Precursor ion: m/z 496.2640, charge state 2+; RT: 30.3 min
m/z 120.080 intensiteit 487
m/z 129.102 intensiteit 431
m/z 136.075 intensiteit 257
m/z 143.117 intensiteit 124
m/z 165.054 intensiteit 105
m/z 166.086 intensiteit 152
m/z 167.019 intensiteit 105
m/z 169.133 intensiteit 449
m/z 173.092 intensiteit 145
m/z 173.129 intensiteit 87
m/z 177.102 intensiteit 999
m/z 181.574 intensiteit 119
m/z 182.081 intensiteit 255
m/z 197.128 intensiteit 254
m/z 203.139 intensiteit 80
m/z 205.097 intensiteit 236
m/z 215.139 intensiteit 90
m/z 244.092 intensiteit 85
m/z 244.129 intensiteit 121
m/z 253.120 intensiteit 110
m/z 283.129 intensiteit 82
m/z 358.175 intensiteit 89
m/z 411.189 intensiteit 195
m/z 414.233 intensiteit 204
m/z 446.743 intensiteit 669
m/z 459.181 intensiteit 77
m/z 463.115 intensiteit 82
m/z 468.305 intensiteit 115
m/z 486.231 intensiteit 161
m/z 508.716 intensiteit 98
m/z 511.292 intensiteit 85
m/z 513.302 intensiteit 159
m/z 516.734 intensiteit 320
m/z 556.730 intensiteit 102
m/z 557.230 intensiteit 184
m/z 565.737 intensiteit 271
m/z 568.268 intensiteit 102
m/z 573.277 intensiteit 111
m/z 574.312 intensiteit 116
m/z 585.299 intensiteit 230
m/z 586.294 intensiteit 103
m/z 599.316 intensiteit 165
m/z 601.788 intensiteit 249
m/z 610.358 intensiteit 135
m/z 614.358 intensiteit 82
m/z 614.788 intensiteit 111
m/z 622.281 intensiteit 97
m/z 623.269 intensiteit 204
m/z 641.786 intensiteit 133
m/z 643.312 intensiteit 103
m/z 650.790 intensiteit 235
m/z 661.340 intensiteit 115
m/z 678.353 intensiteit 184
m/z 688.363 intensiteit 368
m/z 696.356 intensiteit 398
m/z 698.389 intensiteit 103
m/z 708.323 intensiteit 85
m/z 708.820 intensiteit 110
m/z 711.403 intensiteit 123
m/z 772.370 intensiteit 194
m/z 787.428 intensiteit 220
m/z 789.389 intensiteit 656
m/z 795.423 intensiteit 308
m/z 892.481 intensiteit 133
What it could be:
  GFVNKDQIA - 98%
Modifications: none | Formula: C44H70N12O14 | Mass error: +0.0 ppm | Intensity explained: 29% | Backbone bonds with an ion: 5 of 8 | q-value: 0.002 | Source protein: CD81 antigen (CD81, P60033) | Precursor neutral mass: 990.513 Da | Termini: one end was not made by the enzyme
Peak annotations:
m/z 120.080 intensiteit 487 F immonium
m/z 129.102 intensiteit 431 ?
m/z 136.075 intensiteit 257 ?
m/z 143.117 intensiteit 124 ?
m/z 165.054 intensiteit 105 ?
m/z 166.086 intensiteit 152 ?
m/z 167.019 intensiteit 105 ?
m/z 169.133 intensiteit 449 ?
m/z 173.092 intensiteit 145 ?
m/z 173.129 intensiteit 87 ?
m/z 177.102 intensiteit 999 a(2)
m/z 181.574 intensiteit 119 ?
m/z 182.081 intensiteit 255 ?
m/z 197.128 intensiteit 254 ?
m/z 203.139 intensiteit 80 y(2)
m/z 205.097 intensiteit 236 b(2)
m/z 215.139 intensiteit 90 ?
m/z 244.092 intensiteit 85 ?
m/z 244.129 intensiteit 121 ?
m/z 253.120 intensiteit 110 ?
m/z 283.129 intensiteit 82 ?
m/z 358.175 intensiteit 89 ?
m/z 411.189 intensiteit 195 ?
m/z 414.233 intensiteit 204 ?
m/z 446.743 intensiteit 669 ?
m/z 459.181 intensiteit 77 ?
m/z 463.115 intensiteit 82 ?
m/z 468.305 intensiteit 115 ?
m/z 486.231 intensiteit 161 int. NKDQ
m/z 508.716 intensiteit 98 ?
m/z 511.292 intensiteit 85 ?
m/z 513.302 intensiteit 159 ?
m/z 516.734 intensiteit 320 ?
m/z 556.730 intensiteit 102 ?
m/z 557.230 intensiteit 184 ?
m/z 565.737 intensiteit 271 ?
m/z 568.268 intensiteit 102 ?
m/z 573.277 intensiteit 111 ?
m/z 574.312 intensiteit 116 y(5)
m/z 585.299 intensiteit 230 ?
m/z 586.294 intensiteit 103 ?
m/z 599.316 intensiteit 165 ?
m/z 601.788 intensiteit 249 ?
m/z 610.358 intensiteit 135 ?
m/z 614.358 intensiteit 82 ?
m/z 614.788 intensiteit 111 ?
m/z 622.281 intensiteit 97 ?
m/z 623.269 intensiteit 204 ?
m/z 641.786 intensiteit 133 ?
m/z 643.312 intensiteit 103 b(6)-H2O
m/z 650.790 intensiteit 235 ?
m/z 661.340 intensiteit 115 b(6)
m/z 678.353 intensiteit 184 ?
m/z 688.363 intensiteit 368 y(6)
m/z 696.356 intensiteit 398 ?
m/z 698.389 intensiteit 103 ?
m/z 708.323 intensiteit 85 ?
m/z 708.820 intensiteit 110 ?
m/z 711.403 intensiteit 123 ?
m/z 772.370 intensiteit 194 b(7)-NH3
m/z 787.428 intensiteit 220 y(7)
m/z 789.389 intensiteit 656 b(7)
m/z 795.423 intensiteit 308 ?
m/z 892.481 intensiteit 133 ?

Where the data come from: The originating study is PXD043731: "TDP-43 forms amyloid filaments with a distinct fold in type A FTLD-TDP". Species: Homo sapiens. Protease for the digest: chymotrypsin. The instrument in this experiment was Orbitrap Eclipse; ions were fragmented by HCD.